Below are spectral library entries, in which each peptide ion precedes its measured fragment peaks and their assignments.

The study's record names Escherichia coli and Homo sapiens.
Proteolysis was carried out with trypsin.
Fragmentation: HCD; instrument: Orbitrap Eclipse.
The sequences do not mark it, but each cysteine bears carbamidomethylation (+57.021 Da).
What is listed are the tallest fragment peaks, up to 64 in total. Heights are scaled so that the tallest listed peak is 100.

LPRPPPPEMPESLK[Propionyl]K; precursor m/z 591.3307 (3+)
peak 110.071 14
peak 120.081 28
peak 129.102 26 y1-H2O
peak 136.076 30
peak 140.107 44
peak 147.113 19 y1
peak 173.128 28
peak 175.119 32 b3-H2O(2+)
peak 197.128 16
peak 201.123 32
peak 214.155 22
peak 218.655 15
peak 232.653 17 b4(2+)
peak 233.165 18
peak 240.134 28
peak 242.150 25
peak 258.145 39
peak 267.182 46
peak 276.167 17
peak 281.179 27 b5(2+)
peak 327.203 15
peak 329.193 19
peak 329.706 17 b6(2+)
peak 331.234 15 y2
peak 343.234 31
peak 345.214 16
peak 355.234 22
peak 371.229 29
peak 379.227 46 y6(2+)
peak 442.754 17 b8(2+)
peak 457.777 19
peak 521.229 15
peak 525.315 32
peak 531.351 20 y4
peak 534.253 18
peak 535.288 17
peak 581.852 27
peak 612.347 28
peak 616.313 22
peak 636.256 31
peak 671.409 18
peak 697.316 100
peak 713.394 56
peak 735.323 14
peak 742.446 22
peak 756.398 18
peak 757.445 75 y6
peak 810.400 76
peak 813.483 21
peak 826.478 31
peak 829.941 15
peak 871.467 17 y7-NH3
peak 884.498 71 b8
peak 888.485 15 y7
peak 893.393 16
peak 919.474 17
peak 920.476 22
peak 939.561 31
peak 972.514 19
peak 980.504 60
peak 1015.540 24 b9
peak 1067.537 74
peak 1084.498 17
peak 1114.580 17 y9
Confidence: 85%